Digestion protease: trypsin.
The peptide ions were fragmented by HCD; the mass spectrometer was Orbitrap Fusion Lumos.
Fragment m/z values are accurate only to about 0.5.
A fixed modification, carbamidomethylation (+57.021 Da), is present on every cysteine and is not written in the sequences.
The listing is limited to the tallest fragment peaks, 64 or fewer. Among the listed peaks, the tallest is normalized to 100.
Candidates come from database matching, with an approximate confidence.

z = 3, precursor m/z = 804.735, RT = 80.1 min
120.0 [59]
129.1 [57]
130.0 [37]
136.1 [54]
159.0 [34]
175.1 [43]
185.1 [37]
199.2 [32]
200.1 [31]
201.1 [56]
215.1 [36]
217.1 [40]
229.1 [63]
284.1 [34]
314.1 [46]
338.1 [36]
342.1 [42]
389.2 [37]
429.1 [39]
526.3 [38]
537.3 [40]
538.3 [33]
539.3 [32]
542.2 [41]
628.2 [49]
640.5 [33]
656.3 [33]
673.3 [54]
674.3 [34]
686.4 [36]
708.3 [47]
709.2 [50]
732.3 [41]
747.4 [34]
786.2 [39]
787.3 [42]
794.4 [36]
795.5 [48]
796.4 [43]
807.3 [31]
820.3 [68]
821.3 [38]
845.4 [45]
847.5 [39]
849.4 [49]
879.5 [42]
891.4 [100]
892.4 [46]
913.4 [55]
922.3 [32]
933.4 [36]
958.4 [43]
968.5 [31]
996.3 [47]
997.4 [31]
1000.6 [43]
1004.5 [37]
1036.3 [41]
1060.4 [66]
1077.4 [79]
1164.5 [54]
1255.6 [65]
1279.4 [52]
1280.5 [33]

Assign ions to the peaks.
175.1 = y1 +R | 338.1 = y2 +Y | 709.2 = y5 +ELE | 913.4 = y7 +GM[Oxidation] | 1060.4 = y8 +M[Oxidation] | 879.5 = y14++ | 1000.6 = y16++ +EI | 1036.3 = y17++ +A | 229.1 = b2 +ID | 342.1 = b3 +I | 542.2 = b5 +AE | 201.1 = a2 | 314.1 = a3 | 136.1 = immonium Y

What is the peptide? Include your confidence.
IDIAEILKENNVM[Oxidation]GM[Oxidation]ELEYR
Confidence: 0.99